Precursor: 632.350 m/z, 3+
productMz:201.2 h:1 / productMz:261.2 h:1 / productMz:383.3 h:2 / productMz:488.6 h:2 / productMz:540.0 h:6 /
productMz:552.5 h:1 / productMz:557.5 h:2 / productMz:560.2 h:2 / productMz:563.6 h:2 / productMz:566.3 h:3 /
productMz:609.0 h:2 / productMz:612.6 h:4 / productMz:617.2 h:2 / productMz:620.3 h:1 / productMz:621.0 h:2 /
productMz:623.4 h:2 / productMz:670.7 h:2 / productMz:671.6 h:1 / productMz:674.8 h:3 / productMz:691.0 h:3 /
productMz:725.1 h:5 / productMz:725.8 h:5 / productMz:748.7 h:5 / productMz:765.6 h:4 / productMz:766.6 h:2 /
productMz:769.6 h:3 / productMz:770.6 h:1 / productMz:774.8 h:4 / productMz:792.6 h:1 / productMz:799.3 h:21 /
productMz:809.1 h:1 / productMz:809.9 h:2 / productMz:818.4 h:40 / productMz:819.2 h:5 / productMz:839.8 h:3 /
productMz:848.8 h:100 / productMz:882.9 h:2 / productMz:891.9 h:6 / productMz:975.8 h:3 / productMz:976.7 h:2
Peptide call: IFSVTMLKPLPGTEFSK
ID confidence: confident
Next best: -
Modifications: none; Elemental formula: C89H143N19O24S; Monoisotopic mass: 1894.0274 Da; Intensity explained: 18%; Cleavages seen: 3 of 16; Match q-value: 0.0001; From protein: Chalcone-flavonone isomerase family protein (SELMODRAFT_444624, D8SBL2); Position in protein: 95-111; Organism: Selaginella moellendorffii; Observed mass: 1894.028 Da; Order taken from the database: I1-F2, S3-V4, T5-K8, P9-K17
Ion assignments:
y9 2+ 488.6
y13 2+ 725.1
y15 2+ 818.4

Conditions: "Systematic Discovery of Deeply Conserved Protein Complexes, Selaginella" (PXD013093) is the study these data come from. The sample under study is from Selaginella moellendorffii. Conditions of this sample: run type: fraction series; material: green tissue; extract: native protein extract, size exclusion chromatography; fraction: SEC fraction 26. Proteins were cut into peptides with trypsin. Recorded on Orbitrap Fusion Lumos. Fragment masses are of low resolution, good to about 0.5 m/z.